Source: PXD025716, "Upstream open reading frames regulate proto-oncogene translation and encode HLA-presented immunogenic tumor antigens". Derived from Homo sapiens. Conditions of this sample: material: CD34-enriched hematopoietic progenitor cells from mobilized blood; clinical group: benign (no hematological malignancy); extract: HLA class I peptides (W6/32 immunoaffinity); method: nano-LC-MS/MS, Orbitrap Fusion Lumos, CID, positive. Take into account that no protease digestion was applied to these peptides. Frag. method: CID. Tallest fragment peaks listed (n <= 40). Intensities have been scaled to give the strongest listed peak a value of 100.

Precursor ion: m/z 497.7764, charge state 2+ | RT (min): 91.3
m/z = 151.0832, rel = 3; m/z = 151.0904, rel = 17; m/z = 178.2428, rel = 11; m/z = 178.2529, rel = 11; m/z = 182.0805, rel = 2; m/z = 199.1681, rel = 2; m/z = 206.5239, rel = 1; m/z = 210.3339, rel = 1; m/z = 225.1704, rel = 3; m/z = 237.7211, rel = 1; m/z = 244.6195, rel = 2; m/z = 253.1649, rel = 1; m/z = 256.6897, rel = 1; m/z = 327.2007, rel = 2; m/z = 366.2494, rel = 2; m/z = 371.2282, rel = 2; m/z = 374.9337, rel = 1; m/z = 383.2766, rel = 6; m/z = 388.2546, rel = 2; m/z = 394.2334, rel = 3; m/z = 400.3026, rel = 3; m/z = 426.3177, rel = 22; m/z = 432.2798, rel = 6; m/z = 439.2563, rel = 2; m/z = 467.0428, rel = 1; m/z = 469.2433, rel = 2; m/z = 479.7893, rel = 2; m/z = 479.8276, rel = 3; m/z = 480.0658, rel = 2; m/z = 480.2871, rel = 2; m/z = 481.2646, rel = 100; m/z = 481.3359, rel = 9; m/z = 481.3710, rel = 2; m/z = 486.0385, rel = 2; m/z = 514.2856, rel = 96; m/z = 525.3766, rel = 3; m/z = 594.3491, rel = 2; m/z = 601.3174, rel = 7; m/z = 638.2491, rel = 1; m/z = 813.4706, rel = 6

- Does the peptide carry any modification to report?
  No modifications to list.

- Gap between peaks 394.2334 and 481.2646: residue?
  The gap amounts to 87.0312; the matching residue is serine (S) at residue mass 87.0320.

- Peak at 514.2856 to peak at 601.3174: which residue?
  That is a gap of 87.0318, so it matches serine (S) (residue mass 87.0320).

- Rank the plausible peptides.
  GTELLSLVY (firm)

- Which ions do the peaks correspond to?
  182.0805 → y1
394.2334 → y3
481.2646 → y4
514.2856 → b5
594.3491 → y5
601.3174 → b6
813.4706 → b8

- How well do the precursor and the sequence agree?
  0.0 ppm, based on a calculated m/z of 497.7764.

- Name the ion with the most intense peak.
  For m/z 481.2646, the assignment is y4: the last 4 residues (SLVY), charge 1+.

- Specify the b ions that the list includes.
  b5, b6 and b8.